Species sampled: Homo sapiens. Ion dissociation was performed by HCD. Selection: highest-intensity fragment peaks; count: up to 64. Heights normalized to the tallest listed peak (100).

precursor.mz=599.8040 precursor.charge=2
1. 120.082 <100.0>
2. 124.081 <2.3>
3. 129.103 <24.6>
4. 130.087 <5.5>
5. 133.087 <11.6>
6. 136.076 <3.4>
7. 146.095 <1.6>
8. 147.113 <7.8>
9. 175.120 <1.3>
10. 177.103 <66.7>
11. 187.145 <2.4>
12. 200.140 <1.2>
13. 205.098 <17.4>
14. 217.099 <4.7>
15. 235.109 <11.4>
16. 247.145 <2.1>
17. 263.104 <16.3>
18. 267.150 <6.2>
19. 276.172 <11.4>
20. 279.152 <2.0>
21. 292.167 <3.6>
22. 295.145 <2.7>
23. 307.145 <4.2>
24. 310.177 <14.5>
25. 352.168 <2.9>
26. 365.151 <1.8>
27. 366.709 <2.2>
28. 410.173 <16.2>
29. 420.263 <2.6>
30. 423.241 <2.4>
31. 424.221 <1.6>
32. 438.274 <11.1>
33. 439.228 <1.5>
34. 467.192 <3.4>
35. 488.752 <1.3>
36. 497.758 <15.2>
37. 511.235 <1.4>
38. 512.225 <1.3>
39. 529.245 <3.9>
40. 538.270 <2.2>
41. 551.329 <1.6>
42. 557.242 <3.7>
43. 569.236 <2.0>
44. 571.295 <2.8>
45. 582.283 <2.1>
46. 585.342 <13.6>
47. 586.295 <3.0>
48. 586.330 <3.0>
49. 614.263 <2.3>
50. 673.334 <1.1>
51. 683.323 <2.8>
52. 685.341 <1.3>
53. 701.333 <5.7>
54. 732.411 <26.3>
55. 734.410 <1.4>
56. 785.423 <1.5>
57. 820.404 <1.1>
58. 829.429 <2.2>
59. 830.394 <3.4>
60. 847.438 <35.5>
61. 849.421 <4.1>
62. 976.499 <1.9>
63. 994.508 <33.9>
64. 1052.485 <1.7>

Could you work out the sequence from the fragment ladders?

The precursor at m/z 599.8040, charge 2+, has a neutral mass of 1197.593 Da.

y series, reading in from the C-terminus, initial value water plus a proton (19.018):
y1 147.113: +128.095 = K
y2 310.177: +163.064 = Y
y3 438.274: +128.097 = K
y4 585.342: +147.068 = F
y5 732.411: +147.069 = F
y6 847.438: +115.027 = D
y7 994.508: +147.070 = F
From the final y ion to the whole peptide (MH+): 204.09 = a gap, perhaps F + G

Here is the b series, read from the N-terminus and starting from a proton (1.007):
b2 205.098: +204.091 = a gap, perhaps F + G
b3 352.168: +147.070 = F
b4 467.192: +115.024 = D
b5 614.263: +147.071 = F
b? 1052.485: +438.222 = a gap, not read here
Subtract the last b ion from the whole peptide (MH+, less water): 128.11 = K

These singly charged ions give only part of the sequence: [gap 204.091]FDFFKYK.

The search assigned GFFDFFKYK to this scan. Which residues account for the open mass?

- GF: calculated 204.090, observed 204.091
Its calculated mass is 1197.586 Da, and the precursor gives 1197.593.

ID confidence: 99%
Interpreted peaks: y1+ = 147.113 | y2+ = 310.177 | y3+ = 438.274 | y4+ = 585.342 | y5+ = 732.411 | y5++ = 366.709 | y6+ = 847.438 | y6++ = 424.221 | y7+ = 994.508 | y7++ = 497.758 | y8++ = 571.295 | b2+ = 205.098 | b3+ = 352.168 | b4+ = 467.192 | b5+ = 614.263 | b8+ = 1052.485 | y1-H2O+ = 129.103 | y1-NH3+ = 130.087 | y2-H2O+ = 292.167 | y3-H2O+ = 420.263 | y6-H2O+ = 829.429 | y7-H2O+ = 976.499 | y7-H2O++ = 488.752 | a2+ = 177.103 | internal-FD-CO = 235.109 | internal-FD = 263.104 | internal-FF-CO = 267.150 | internal-FK = 276.172 | internal-FF = 295.145 | internal-FFD = 410.173 | internal-FFK = 423.241 | internal-DFFK = 538.270 | internal-FFDF = 557.242 | F immonium = 120.082 | Y immonium = 136.076